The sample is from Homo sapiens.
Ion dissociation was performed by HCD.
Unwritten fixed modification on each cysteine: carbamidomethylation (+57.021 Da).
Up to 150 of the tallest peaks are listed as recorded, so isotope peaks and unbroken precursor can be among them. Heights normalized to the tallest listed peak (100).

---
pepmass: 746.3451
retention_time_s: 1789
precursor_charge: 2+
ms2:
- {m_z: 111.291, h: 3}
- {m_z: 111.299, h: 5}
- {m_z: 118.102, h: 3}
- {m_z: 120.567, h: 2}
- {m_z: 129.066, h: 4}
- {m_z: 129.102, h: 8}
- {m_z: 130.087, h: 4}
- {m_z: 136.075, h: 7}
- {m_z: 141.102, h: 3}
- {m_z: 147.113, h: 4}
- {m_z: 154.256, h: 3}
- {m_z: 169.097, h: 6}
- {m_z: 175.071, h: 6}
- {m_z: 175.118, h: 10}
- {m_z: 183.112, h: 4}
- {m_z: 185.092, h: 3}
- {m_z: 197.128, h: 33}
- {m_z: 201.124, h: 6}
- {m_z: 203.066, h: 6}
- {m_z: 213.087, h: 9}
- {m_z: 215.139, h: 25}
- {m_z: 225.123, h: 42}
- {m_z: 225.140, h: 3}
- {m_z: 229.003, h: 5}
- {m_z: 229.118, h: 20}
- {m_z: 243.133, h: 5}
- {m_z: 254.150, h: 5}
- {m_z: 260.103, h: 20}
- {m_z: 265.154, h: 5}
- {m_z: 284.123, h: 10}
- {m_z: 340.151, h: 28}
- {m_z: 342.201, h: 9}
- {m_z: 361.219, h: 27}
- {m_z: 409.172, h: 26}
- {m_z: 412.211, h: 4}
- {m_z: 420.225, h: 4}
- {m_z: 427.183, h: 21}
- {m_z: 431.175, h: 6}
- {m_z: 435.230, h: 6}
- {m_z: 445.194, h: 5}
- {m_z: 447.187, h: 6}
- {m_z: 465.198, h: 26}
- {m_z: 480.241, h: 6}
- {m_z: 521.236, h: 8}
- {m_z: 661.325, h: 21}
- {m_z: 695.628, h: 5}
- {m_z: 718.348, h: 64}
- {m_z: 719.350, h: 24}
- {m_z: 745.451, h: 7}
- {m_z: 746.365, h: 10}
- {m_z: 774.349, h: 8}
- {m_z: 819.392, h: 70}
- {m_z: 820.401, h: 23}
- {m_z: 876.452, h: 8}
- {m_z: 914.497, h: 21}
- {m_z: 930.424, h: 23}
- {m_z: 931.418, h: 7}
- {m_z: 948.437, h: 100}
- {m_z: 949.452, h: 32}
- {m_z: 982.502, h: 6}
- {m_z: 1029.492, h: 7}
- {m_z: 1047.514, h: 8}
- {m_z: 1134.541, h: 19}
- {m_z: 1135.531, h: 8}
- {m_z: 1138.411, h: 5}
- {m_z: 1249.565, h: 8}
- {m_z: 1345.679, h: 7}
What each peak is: 175.118: y1, 361.219: y3, 661.325: y6, 718.348: y7, 819.392: y8, 948.437: y9, 1047.514: y10, 1134.541: y11, 1249.565: y12, 243.133: b2, 445.194: b4, 774.349: b7, 930.424: y9-H2O, 1029.492: y10-H2O, 225.123: b2-H2O, 340.151: b3-H2O, 427.183: b4-H2O, 215.139: a2, 175.071: internal-DS-CO, 201.124: internal-LD-CO, 203.066: internal-DS, 229.118: internal-LD, 431.175: internal-DSVE, 719.350: y7 M+1, 820.401: y8 M+1
Hits:
1) ELDSVETGGQDSVR | confident, 99%
Modifications: none | Formula: C59H98N18O27 | Precursor mass error: -6.2 ppm | Bonds covered: 9 of 13 | Protein's organism: Homo sapiens